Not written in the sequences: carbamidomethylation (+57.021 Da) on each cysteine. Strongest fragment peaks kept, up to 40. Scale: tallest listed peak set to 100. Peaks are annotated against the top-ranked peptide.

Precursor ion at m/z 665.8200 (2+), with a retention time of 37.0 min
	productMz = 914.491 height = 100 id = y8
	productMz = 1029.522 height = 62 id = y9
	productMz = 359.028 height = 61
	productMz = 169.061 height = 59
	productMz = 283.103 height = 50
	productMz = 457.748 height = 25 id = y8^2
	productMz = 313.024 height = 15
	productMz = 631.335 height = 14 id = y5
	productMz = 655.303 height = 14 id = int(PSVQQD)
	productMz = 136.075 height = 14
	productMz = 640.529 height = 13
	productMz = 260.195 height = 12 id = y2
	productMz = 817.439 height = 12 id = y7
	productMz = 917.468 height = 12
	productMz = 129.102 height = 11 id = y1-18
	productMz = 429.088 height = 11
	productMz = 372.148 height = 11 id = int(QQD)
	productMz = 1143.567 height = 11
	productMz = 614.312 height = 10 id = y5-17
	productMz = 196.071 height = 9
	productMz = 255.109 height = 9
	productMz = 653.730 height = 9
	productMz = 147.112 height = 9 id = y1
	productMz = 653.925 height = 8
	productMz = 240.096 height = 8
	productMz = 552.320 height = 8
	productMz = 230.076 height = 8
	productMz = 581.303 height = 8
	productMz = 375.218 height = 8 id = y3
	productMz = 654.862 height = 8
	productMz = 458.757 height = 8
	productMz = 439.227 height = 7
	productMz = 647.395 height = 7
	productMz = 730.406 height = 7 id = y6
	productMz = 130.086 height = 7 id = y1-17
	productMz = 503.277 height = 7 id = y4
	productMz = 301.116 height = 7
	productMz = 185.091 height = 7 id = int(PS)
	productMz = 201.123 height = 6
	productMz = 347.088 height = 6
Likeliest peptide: WN(+0.98)DPSVQQDIK
Confidence in the match: uncertain
Alternatives: WNDPSVQQDIK isolated at M+1 [outside chance]
The 1 Da shift has two readings: isotope or deamidation.
From protein: Endoplasmic reticulum chaperone BiP (HSPA5, P11021) | Protein positions: 103-113 | Organism: Homo sapiens

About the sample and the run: Origin (species): Homo sapiens. Fragmentation was carried out by HCD.